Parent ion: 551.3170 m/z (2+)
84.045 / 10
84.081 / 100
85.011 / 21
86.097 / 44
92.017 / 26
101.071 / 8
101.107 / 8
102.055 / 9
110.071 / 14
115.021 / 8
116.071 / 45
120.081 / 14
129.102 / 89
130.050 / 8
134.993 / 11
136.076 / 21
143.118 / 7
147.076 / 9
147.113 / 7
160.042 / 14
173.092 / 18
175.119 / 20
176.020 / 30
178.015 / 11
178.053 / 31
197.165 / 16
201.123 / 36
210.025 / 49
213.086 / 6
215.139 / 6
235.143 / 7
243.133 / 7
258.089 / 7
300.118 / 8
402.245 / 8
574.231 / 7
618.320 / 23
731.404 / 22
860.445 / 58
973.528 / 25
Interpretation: KIEISELNR - 0.99
Theoretical neutral mass: 1100.6190 Da
Error: +0.4 ppm
Explained intensity: 38%
Bond coverage: 6 of 8
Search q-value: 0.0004
Order not fixed by the main ion series: S5-E6, L7-N8
Identified fragments:
* 84.045 = imm(E-18)
* 84.081 = imm(K-17)
* 86.097 = imm(L/I)
* 101.107 = a1
* 102.055 = imm(E)
* 175.119 = y1
* 402.245 = y3
* 618.320 = y5
* 731.404 = y6
* 860.445 = y7
* 973.528 = y8

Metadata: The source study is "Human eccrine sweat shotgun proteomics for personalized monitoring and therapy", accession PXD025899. Sample source (organism): Homo sapiens. Experimental condition: material: eccrine sweat; clinical group: healthy. Digestion protease: trypsin. Note that the instrument was Q Exactive Plus. Note that fragments of known charge are reported as if singly charged.